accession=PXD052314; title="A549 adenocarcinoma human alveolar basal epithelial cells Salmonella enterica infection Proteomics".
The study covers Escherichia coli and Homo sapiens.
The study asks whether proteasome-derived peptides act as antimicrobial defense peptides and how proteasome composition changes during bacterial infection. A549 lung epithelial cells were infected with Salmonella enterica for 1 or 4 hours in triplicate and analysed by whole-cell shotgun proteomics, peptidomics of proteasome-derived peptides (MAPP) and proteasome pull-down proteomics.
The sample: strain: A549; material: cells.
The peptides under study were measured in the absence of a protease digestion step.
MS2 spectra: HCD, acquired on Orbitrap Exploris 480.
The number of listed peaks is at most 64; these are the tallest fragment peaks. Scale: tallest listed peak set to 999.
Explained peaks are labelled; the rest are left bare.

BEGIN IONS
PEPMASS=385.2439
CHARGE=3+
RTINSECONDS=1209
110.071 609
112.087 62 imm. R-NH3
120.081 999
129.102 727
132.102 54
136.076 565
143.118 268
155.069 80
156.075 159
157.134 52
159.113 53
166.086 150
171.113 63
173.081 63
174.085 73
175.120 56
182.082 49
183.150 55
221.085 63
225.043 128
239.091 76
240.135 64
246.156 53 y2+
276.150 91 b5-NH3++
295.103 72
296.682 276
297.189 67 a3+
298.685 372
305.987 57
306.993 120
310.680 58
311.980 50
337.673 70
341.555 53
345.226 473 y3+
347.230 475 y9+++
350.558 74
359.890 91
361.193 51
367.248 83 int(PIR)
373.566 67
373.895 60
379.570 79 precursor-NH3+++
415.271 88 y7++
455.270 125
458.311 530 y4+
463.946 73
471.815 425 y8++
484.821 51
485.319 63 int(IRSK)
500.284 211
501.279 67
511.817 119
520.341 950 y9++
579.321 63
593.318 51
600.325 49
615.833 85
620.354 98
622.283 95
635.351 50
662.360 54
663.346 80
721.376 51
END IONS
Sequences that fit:
1. NPIRSKIVRA 99%
Modifications: none
Molecular formula: C50H92N18O13
Calculated mass: 1152.7091 Da
Error: +0.6 ppm
Intensity explained: 32%
Cleavages seen: 6 of 9
Precursor neutral mass: 1152.710 Da
Order taken from the database: R4-K6, R9-A10